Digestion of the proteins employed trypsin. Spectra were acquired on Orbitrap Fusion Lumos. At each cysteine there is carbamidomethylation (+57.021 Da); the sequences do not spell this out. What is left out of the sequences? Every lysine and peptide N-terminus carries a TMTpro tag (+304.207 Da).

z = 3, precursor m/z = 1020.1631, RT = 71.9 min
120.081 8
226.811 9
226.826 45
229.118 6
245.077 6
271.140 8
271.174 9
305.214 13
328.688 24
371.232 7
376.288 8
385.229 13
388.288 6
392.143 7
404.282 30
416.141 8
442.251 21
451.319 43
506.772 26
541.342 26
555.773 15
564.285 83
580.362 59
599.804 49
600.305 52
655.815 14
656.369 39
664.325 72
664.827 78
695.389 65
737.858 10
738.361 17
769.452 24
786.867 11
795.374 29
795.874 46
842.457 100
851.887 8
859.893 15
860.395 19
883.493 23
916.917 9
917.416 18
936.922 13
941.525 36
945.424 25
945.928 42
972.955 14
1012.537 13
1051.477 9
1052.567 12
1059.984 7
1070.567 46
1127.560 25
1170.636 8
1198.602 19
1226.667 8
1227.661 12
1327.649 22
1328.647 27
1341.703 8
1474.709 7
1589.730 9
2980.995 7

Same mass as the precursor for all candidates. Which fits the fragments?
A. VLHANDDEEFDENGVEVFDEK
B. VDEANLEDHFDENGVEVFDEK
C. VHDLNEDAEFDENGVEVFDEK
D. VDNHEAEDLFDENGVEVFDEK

C, sequence VHDLNEDAEFDENGVEVFDEK. Matched b and y ion counts: 19 for A, 17 for B, 31 for C and 17 for D.

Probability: 99%
Matched peaks:
immonium F: 120.08
int. DL: 229.12
int. ED: 245.08
int. NGV: 271.14
b2(2+): 271.17
whole tag: 305.21
b3(2+): 328.69
a1: 376.29
b4(2+): 385.23
int. EFD: 392.14
b1: 404.28
int. DENG: 416.14
b5(2+): 442.25
y1: 451.32
b6(2+): 506.77
b2: 541.34
b7-NH3(2+): 555.77
b7(2+): 564.29
y2: 580.36
b8(2+): 599.80
b8(2+)+i: 600.31
b9-NH3(2+): 655.82
b3: 656.37
b9(2+): 664.33
b9(2+)+i: 664.83
y3: 695.39
b10(2+): 737.86
b4: 769.45
b11-NH3(2+): 786.87
b11(2+): 795.37
b11(2+)+i: 795.87
y4: 842.46
b12(2+): 859.89
b12(2+)+i: 860.40
b5: 883.49
b13(2+): 916.92
b13(2+)+i: 917.42
y5: 941.53
b14(2+): 945.42
b14(2+)+i: 945.93
b6: 1012.54
y6: 1070.57
b7: 1127.56
b8: 1198.60
y8: 1226.67
y8+i: 1227.66
b9: 1327.65
b9+i: 1328.65
b10: 1474.71
b11: 1589.73